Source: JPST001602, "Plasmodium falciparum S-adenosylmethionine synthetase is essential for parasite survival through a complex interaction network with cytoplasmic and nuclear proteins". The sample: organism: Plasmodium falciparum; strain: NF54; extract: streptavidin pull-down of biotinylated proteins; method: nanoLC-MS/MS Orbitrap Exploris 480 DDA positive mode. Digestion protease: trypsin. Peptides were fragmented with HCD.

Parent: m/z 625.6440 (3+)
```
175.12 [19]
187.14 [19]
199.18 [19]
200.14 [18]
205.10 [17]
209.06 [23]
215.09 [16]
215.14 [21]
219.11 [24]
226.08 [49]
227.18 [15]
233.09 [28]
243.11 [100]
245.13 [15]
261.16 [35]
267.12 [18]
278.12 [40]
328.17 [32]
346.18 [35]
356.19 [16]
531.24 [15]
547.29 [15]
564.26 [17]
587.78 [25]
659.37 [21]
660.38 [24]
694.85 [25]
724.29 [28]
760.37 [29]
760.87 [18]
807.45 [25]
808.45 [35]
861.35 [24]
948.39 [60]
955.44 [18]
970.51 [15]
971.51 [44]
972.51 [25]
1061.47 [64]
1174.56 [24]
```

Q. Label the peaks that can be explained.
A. 261.16 is y2 +NK | 564.26 is y5 +SSE | 724.29 is y6 +C[Carbamidomethyl] | 861.35 is y7 +H | 948.39 is y8 +S | 1061.47 is y9 +L | 531.24 is y9^2 | 1174.56 is y10 +I | 587.78 is y10^2 | 694.85 is y12^2 +TL | 760.37 is y13^2 +M | 243.11 is b2 +NQ | 356.19 is b3 +I | 226.08 is b2-NH3 | 187.14 is internal TL-CO | 199.18 is internal LI-CO | 205.10 is internal MT-CO | 215.09 is internal MT-H2O | 215.14 is internal TL | 227.18 is internal LI | 233.09 is internal MT | 245.13 is internal IM | 328.17 is internal IMT-H2O | 346.18 is internal IMT

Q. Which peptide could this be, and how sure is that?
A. NQIMTLILSHC[Carbamidomethyl]SSENK
Confidence: confident, 99%

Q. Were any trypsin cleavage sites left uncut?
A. Missed cleavages: none.

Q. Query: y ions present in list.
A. y2, y5, y6, y7, y8, y9, y10, y12 and y13.

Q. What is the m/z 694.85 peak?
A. The identity of the m/z 694.85 peak is y12^2: the last 12 residues (TLILSHCSSENK), charge 2+.